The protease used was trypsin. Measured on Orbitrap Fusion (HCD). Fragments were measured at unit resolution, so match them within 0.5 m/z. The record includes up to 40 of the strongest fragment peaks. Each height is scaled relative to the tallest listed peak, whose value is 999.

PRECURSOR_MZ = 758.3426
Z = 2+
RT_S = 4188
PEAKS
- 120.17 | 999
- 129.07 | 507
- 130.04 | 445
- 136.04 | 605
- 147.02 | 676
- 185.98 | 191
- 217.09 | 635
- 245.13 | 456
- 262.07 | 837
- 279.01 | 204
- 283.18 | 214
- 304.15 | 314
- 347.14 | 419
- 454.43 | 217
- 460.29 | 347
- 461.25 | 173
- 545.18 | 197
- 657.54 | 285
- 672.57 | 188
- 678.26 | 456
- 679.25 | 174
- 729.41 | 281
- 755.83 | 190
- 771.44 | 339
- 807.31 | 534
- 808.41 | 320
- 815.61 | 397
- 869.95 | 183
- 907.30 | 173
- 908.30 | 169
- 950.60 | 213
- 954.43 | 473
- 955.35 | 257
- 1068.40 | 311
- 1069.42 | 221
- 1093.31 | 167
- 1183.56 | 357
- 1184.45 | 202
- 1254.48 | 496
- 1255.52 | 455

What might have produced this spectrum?
FNADNFESMLAEK - 99%

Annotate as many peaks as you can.
y1 +K 147.02
y3 +AE 347.14
y4 +L 460.29
y6 +SM 678.26
y7 +E 807.31
y8 +F 954.43
y9 +N 1068.40
y10 +D 1183.56
y11 +A 1254.48
b2 +FN 262.07
y1-H2O 129.07
b2-NH3 245.13
b5-NH3 545.18
b8-H2O 907.30
y6 iso1 679.25
y7 iso1 808.41
y8 iso1 955.35
y9 iso1 1069.42
y10 iso1 1184.45
y11 iso1 1255.52

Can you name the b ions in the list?
b2.

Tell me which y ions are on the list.
y1, y3, y4, y6, y7, y8, y9, y10 and y11.

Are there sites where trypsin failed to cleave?
Zero.

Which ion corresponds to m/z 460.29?
m/z 460.29 represents y4, namely the last 4 residues (LAEK), charge 1+.